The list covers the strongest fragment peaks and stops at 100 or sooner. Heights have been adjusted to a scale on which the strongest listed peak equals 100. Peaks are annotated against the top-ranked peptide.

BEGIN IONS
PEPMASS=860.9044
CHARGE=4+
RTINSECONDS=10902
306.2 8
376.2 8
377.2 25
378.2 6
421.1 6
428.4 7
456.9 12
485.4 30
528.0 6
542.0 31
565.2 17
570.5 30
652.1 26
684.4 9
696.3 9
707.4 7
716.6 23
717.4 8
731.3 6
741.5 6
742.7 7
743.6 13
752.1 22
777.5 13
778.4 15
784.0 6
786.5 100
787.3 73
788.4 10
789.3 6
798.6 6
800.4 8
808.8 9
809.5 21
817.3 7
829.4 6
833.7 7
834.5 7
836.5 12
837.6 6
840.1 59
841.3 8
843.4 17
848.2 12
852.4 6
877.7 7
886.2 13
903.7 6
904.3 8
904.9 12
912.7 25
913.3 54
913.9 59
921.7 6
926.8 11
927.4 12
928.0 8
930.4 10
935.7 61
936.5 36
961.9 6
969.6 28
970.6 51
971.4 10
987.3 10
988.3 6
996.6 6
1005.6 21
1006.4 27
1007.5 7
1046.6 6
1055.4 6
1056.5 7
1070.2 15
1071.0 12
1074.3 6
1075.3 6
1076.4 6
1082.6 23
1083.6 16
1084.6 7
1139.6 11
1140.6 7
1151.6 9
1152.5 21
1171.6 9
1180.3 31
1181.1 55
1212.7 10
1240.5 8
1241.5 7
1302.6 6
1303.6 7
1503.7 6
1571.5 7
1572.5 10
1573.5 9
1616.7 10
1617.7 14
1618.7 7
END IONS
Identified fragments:
306.2,y2
377.2,b1
378.2,b1+i
421.1,y3
542.0,b10^2
565.2,y5
570.5,b11^2
652.1,b12^2
684.4,b4
696.3,y6
741.5,b5
752.1,b14^2
786.5,y15^2
798.6,b6
843.4,y7
886.2,b17^2
912.7,b8
913.3,y18^2
926.8,b18-18^2
930.4,y8
935.7,b18^2
969.6,b9
987.3,y9
988.3,y9+i
1005.6,y20^2
1056.5,y10-18
1070.2,y21^2
1074.3,y10
1082.6,b10
1083.6,b10+i
1139.6,b11
1140.6,b11+i
1151.6,y22^2
1180.3,y23^2
1302.6,b12
1571.5,y15
1616.7,b15
Peptide call: [TMT6plex]-FPPLGGGGGIGYEANPGVPPATMSGSM[Oxidation]MGSDMR (likely); alternatively [TMT6plex]-FPPLGGGGGIGYEANPGVPPATMSGSMM[Oxidation]GSDMR (unlikely)
Positional isomers that this scan does not fully resolve.

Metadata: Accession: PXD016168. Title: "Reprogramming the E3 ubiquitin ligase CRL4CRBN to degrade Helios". Taxon: Homo sapiens. Urea lysis, reduction/alkylation, methanol/chloroform precipitation, LysC/trypsin digestion, TMT 11-plex labelling, high-pH reversed-phase fractionation into 24 pooled fractions; nanoLC 190 min gradient on Orbitrap Fusion Lumos. The peptides result from digestion with trypsin. MS instrument: Orbitrap Fusion Lumos | fragmentation: CID. Expect fragment mass errors of up to 0.5 m/z.